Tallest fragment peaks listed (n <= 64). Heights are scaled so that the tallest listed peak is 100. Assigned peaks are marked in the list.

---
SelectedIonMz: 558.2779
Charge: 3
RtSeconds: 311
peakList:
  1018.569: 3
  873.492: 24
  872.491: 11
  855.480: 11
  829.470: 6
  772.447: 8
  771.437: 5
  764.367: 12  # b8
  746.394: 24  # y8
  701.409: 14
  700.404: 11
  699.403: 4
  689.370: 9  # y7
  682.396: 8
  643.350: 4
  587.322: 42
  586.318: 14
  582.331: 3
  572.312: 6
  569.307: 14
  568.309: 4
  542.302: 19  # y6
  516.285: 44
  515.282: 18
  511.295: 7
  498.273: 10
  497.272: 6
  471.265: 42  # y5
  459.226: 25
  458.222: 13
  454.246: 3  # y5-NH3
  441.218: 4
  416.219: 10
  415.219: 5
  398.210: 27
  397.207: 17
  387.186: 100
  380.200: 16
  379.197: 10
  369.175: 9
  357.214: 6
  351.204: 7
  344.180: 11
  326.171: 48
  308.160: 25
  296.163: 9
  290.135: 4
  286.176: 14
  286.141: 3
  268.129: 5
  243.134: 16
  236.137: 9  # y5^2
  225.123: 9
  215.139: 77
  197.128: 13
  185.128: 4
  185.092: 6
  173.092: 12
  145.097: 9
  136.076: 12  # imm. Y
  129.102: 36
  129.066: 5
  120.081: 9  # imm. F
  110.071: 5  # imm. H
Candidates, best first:
1) HKAPGSADYGFAPAAGR (confidence 0.90)
Calculated monoisotopic mass: 1671.8118 Da
Bonds covered: 5 of 16
Observed mass: 1671.812 Da

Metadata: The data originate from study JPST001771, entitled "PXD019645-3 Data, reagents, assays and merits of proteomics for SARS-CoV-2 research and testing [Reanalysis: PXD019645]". Experimental condition: material: cells. Protease for the digest: trypsin. The instrument was Orbitrap Fusion Lumos.